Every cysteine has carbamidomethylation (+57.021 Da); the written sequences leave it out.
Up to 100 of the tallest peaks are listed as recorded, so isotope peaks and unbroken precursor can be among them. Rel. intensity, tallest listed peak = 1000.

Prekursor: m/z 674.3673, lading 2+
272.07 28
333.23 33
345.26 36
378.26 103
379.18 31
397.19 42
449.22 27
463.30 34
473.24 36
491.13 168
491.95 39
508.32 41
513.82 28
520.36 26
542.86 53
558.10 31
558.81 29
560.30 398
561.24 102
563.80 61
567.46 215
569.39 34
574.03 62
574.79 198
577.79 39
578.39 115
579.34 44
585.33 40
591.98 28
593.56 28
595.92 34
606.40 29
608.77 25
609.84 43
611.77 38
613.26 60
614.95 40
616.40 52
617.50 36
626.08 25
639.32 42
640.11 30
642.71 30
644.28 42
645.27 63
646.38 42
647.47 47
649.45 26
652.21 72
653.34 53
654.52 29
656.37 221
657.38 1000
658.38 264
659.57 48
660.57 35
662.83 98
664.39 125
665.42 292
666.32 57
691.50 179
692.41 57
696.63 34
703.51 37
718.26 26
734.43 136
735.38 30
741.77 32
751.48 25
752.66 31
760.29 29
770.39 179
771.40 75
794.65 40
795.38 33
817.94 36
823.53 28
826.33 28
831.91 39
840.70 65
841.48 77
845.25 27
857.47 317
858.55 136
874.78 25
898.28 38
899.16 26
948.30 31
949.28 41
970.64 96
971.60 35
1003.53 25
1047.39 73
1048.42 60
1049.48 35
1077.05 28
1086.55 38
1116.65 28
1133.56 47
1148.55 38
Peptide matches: {"DVYLSLPSQLGR": 0.99}
Mods: none
Chemical formula: C60H98N16O19
Error: +0.5 ppm
Cleavages seen: 7 of 11
Source protein: L-lactate dehydrogenase (KP509_18G010800, A0A8T2SR58)
Position in protein: 349-360
Protein's organism: Ceratopteris richardii
Neutral mass: 1346.720 Da
Explained peaks:
- y3, 345.26
- b3, 378.26
- b3 13C, 379.18
- a4, 463.30
- b4, 491.13
- b4 13C, 491.95
- y5, 560.30
- y5 13C, 561.24
- y10²⁺, 567.46
- b5, 578.39
- b5 13C, 579.34
- y6-H2O, 639.32
- y6, 657.38
- y6 13C, 658.38
- precursor-H2O²⁺, 665.42
- b6, 691.50
- b6 13C, 692.41
- y7 or b7-H2O, 770.39
- y8, 857.47
- y8 13C, 858.55
- y9, 970.64
- y9 13C, 971.60
- b9, 1003.53
- y10, 1133.56

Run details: Organism: Ceratopteris richardii. The sample: run type: fraction series; material: frond extract; extract: native extract, size exclusion chromatography. The protease used was trypsin. The instrument used was Orbitrap Fusion. Expect fragment mass errors of up to 0.5 m/z.